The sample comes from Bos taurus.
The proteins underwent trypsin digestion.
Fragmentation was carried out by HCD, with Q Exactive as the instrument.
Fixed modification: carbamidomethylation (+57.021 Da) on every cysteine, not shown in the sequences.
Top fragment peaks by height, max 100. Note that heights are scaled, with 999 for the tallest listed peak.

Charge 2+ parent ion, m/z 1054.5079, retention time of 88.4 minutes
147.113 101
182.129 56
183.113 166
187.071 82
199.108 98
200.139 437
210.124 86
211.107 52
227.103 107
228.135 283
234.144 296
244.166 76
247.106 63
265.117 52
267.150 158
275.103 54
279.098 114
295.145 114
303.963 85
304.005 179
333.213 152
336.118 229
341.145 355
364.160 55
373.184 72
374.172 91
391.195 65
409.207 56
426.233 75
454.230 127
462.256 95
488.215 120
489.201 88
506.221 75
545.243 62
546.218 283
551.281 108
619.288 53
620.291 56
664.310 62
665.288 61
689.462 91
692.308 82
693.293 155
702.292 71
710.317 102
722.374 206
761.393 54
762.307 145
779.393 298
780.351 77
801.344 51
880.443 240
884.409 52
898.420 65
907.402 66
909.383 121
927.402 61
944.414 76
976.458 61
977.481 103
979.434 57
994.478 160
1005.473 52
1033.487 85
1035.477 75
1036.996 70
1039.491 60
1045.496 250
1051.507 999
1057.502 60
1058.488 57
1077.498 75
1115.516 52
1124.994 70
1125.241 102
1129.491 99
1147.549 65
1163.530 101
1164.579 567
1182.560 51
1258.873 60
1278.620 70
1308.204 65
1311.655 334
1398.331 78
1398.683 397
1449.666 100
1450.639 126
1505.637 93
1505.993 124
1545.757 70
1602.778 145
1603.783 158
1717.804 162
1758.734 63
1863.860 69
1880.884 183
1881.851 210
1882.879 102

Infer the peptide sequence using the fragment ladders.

Converting the precursor at m/z 1054.5079 (2+) to neutral mass gives 2107.001 Da.

We read the y series from the C-terminus, starting from water plus a proton (19.018):
y1 147.113: +128.095 = K
y2 234.144: +87.031 = S
y3 333.213: +99.069 = V
y4 462.256: +129.043 = E
y6 722.374: +260.118 = a gap (could be L/I + M(+15.99), or P + Y, in either order)
y7 779.393: +57.019 = G
y8 880.443: +101.050 = T
y9 994.478: +114.035 = N
y10 1051.507: +57.029 = G
y11 1164.579: +113.072 = L/I
y12 1311.655: +147.076 = F
y13 1398.683: +87.028 = S
y14 1545.757: +147.074 = F
y15 1602.778: +57.021 = G
y16 1717.804: +115.026 = D
y17 1880.884: +163.080 = Y
From the last y ion to the whole peptide (MH+): 227.12 = a gap (could be A + R, or L/I + N, or Q + V, in either order)

b series, reading in from the N-terminus, initial value a proton (1.007):
b2 228.135: +227.128 = a gap (could be A + R, or L/I + N, or Q + V, in either order)
b3 391.195: +163.060 = Y
b4 506.221: +115.026 = D
b6 710.317: +204.096 = a gap (could be F + G, in either order)
b8 944.414: +234.097 = a gap (could be A + Y, or F + S, or H + P, in either order)
b9 1057.502: +113.088 = L/I

Together the steps give [227.128 Da]YDGFSFLGNTG[260.118 Da]EVSK, with each open stretch written as its mass. L = Leu or Ile.

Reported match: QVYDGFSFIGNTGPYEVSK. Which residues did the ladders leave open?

The gap of 227.128 is QV, calculated 227.127.
The gap of 260.118 is PY, calculated 260.116.
Whole peptide: calculated 2106.990 Da, measured 2107.001.

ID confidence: 0.99
Marked peaks: 147.113 is y(1), 234.144 is y(2), 333.213 is y(3), 462.256 is y(4), 722.374 is y(6), 779.393 is y(7), 880.443 is y(8), 994.478 is y(9), 1051.507 is y(10), 1164.579 is y(11), 1311.655 is y(12), 1398.683 is y(13), 1545.757 is y(14), 1602.778 is y(15), 1717.804 is y(16), 1880.884 is y(17), 228.135 is b(2), 391.195 is b(3), 506.221 is b(4), 710.317 is b(6), 944.414 is b(8), 1057.502 is b(9), 761.393 is y(7)-H2O, 976.458 is y(9)-H2O, 1033.487 is y(10)-H2O, 1147.549 is y(11)-NH3, 1863.860 is y(17)-NH3, 210.124 is b(2)-H2O, 211.107 is b(2)-NH3, 373.184 is b(3)-H2O, 374.172 is b(3)-NH3, 488.215 is b(4)-H2O, 489.201 is b(4)-NH3, 545.243 is b(5)-H2O, 546.218 is b(5)-NH3, 692.308 is b(6)-H2O, 693.293 is b(6)-NH3, 927.402 is b(8)-NH3, 1039.491 is b(9)-H2O, 1758.734 is b(16)-NH3, 200.139 is a(2), 1045.496 is parent-H2O++, 279.098 is int YD, 336.118 is int YDG, 1603.783 is y(15) M+1